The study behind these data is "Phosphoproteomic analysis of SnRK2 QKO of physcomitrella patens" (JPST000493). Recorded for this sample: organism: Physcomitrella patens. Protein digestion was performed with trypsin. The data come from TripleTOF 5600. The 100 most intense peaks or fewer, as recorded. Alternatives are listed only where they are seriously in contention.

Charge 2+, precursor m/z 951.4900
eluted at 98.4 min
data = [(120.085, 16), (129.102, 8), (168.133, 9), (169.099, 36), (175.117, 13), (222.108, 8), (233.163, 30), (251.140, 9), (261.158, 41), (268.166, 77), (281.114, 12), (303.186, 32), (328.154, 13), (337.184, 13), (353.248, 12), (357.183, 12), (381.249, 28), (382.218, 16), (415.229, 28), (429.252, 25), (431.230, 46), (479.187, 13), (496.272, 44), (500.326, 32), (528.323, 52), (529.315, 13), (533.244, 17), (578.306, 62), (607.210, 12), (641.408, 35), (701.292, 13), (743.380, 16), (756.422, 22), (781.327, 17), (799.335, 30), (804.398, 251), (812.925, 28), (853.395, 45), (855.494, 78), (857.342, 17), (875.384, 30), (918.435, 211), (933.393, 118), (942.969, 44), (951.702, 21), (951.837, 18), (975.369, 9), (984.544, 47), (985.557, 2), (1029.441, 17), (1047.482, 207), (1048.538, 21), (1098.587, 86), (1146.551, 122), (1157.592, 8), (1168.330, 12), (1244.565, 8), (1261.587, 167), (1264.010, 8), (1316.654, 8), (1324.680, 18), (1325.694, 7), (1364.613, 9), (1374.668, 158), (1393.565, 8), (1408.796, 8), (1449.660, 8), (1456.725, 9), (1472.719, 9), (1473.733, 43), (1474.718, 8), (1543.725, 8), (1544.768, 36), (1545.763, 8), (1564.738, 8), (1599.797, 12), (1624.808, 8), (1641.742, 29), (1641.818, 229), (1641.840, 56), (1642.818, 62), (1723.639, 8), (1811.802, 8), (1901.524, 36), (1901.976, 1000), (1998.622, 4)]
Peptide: IFPAVLDVENPEFQQR - 0.99
PTMs: none | Formula: C87H132N22O26 | Calculated monoisotopic mass: 1900.9683 Da | Error: -1.5 ppm | Intensity explained: 77% | Measured neutral mass: 1900.965 Da
Peaks accounted for:
* 175.117 = y1
* 233.163 = a2
* 261.158 = b2
* 268.166 = int(PAV)
* 381.249 = int(PAVL)
* 429.252 = b4
* 431.230 = y3
* 500.326 = a5
* 528.323 = b5
* 578.306 = y4
* 641.408 = b6
* 756.422 = b7
* 804.398 = y6
* 855.494 = b8
* 918.435 = y7
* 942.969 = precursor-NH3++
* 984.544 = b9
* 1047.482 = y8
* 1098.587 = b10
* 1146.551 = y9
* 1244.565 = y10-NH3
* 1261.587 = y10
* 1324.680 = b12
* 1325.694 = b12 isotope
* 1374.668 = y11
* 1456.725 = y12-NH3
* 1473.733 = y12
* 1544.768 = y13
* 1545.763 = y13 isotope
* 1599.797 = b14
* 1624.808 = y14-NH3
* 1641.818 = y14
* 1642.818 = y14 isotope
* 1901.976 = precursor